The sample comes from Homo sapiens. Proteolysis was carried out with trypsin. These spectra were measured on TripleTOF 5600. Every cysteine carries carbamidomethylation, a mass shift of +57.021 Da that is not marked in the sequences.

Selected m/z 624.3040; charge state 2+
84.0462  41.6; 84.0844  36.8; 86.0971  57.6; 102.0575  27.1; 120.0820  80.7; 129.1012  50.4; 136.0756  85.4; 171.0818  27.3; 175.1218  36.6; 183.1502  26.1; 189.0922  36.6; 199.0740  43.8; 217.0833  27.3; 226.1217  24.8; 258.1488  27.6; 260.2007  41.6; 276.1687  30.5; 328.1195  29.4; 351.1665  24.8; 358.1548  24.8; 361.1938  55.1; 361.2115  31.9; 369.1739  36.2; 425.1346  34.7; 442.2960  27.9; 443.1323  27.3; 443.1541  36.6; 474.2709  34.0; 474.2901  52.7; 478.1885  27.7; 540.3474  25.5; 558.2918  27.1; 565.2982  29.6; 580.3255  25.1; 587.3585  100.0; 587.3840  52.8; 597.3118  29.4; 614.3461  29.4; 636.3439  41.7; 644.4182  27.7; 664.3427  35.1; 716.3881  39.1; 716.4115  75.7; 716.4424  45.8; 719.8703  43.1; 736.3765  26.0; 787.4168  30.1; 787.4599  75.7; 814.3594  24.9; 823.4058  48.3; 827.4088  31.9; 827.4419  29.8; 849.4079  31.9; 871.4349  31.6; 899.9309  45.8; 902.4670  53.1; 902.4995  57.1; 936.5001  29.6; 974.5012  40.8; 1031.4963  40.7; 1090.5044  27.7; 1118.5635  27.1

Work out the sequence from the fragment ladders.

Precursor m/z 624.3040, charge 2+, neutral mass 1246.593 Da.

Here is the y series, read from the C-terminus and starting from water plus a proton (19.018):
y1 175.1218: +156.1040 = R
y2 361.1938: +186.0720 = W
y3 474.2901: +113.0963 = L/I
y4 587.3585: +113.0684 = L/I
y5 716.4115: +129.0530 = E
y6 787.4599: +71.0484 = A
y7 902.4670: +115.0071 = D
y8 1031.4963: +129.0293 = E
Intact peptide (MH+) less the final y ion: 216.10 = a gap, not read here

The steps fix [216.10 Da]EDAELLWR, where a mass stands for residues that they leave open. L = Leu or Ile.

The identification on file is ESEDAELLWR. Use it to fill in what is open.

ES accounts for the 216.10 gap (calc. 216.075).
Whole peptide: calculated 1246.583 Da, measured 1246.593.

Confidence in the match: very high, 99%
Annotated peaks: 84.05 (imm. E-H2O), 86.10 (imm. L/I), 175.12 (y(1)), 199.07 (b(2)-H2O), 217.08 (b(2)), 328.12 (b(3)-H2O), 361.19 (y(2)), 443.13 (b(4)-H2O), 474.29 (y(3)), 587.36 (y(4)), 716.41 (y(5)), 787.46 (y(6)), 902.47 (y(7)), 1031.50 (y(8)), 1118.56 (y(9))